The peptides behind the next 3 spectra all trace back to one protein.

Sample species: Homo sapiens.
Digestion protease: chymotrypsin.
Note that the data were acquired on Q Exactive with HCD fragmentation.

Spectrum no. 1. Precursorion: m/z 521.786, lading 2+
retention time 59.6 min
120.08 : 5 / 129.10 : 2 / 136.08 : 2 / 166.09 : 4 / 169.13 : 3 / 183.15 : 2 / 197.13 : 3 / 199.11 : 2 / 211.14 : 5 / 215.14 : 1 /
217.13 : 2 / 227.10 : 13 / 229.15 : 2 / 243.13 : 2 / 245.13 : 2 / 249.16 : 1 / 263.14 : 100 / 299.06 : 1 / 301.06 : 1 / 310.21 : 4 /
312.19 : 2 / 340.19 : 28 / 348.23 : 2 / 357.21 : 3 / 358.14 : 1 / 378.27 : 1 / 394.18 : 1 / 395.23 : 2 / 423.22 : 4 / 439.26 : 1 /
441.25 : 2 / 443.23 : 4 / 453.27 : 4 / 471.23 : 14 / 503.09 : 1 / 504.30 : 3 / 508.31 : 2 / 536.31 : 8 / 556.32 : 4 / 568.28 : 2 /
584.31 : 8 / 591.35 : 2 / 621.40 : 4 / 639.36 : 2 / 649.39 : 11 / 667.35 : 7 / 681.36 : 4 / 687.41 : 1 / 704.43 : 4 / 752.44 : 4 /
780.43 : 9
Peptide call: LPVPELMPF [near certain, 99%]
Ions assigned:
120.08 imm. F
166.09 y1
169.13 internal-PV-CO
183.15 a2
197.13 internal-PV
199.11 internal-PE-CO
211.14 b2
215.14 internal-EL-CO
227.10 internal-PE
243.13 internal-EL
245.13 internal-LM
263.14 y2
310.21 b3
340.19 internal-PEL
394.18 y3
423.22 internal-PVPE
439.26 internal-VPEL
471.23 internal-PELM
508.31 a5
536.31 b5
568.28 internal-PELMP
621.40 a6
649.39 b6
667.35 internal-PVPELM
752.44 a7
780.43 b7

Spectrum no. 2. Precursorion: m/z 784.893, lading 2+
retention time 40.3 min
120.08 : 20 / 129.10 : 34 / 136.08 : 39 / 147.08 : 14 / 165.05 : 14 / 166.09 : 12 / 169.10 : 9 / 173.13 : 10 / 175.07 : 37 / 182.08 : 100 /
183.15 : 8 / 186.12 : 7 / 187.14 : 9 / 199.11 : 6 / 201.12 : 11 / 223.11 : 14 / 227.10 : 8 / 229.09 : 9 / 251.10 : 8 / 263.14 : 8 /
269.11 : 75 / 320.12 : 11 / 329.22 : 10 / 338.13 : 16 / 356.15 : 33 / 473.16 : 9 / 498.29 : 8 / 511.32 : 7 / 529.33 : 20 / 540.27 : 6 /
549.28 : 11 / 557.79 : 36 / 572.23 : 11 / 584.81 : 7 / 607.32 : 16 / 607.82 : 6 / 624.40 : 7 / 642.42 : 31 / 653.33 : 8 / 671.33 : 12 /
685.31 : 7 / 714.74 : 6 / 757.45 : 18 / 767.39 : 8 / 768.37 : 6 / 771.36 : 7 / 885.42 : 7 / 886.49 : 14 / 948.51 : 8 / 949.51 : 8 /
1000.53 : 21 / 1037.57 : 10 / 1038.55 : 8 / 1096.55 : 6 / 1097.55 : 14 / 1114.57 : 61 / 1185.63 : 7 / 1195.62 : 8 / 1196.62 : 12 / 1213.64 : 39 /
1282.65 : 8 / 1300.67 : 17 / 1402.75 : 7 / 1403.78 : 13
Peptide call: KTVSLLDENNVSSY [near certain, 99%]
Ions assigned:
136.08 imm. Y
147.08 internal-SS-CO
173.13 internal-TV-CO
175.07 internal-SS
182.08 y1
201.12 internal-TV
229.09 internal-NN
251.10 y2-H2O
269.11 y2
329.22 b3
338.13 y3-H2O
356.15 y3
473.16 internal-DENN
511.32 b5-H2O
529.33 b5
549.28 b10-NH3 2+
557.79 b10 2+
607.32 b11 2+
624.40 b6-H2O
642.42 b6
757.45 b7
886.49 b8
1000.53 b9
1096.55 b10-H2O
1097.55 b10-NH3
1114.57 b10
1195.62 b11-H2O
1196.62 b11-NH3
1213.64 b11
1300.67 b12

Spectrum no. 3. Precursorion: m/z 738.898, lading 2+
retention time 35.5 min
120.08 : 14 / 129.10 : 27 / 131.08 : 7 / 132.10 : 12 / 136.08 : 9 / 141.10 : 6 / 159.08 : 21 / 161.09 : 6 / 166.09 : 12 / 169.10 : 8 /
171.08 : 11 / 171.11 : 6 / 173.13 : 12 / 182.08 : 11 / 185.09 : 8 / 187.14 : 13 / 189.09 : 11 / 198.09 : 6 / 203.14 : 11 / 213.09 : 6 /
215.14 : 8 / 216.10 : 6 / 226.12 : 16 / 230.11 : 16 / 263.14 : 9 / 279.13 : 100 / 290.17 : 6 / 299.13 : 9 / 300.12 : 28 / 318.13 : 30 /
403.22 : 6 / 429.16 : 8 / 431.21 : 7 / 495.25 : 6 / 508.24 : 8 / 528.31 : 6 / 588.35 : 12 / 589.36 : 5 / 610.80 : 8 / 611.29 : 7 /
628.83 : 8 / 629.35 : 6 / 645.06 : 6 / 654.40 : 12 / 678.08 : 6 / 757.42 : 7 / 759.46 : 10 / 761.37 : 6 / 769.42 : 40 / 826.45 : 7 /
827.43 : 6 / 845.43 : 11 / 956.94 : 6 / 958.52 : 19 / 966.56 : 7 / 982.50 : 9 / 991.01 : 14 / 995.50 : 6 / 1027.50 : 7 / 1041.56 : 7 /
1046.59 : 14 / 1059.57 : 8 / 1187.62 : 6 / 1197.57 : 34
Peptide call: TSEIGTKQITQSAL [near certain, 99%]
Ions assigned:
132.10 y1
161.09 a2
171.08 b2-H2O
189.09 b2
203.14 y2
290.17 y3
300.12 b3-H2O
318.13 b3
403.22 a4
431.21 b4
628.83 b12-H2O 2+
827.43 b8-H2O
845.43 b8
958.52 b9
1041.56 b10-H2O
1046.59 y10
1059.57 b10
1187.62 b11

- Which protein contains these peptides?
  DNA-dependent protein kinase catalytic subunit (PRKDC, P78527).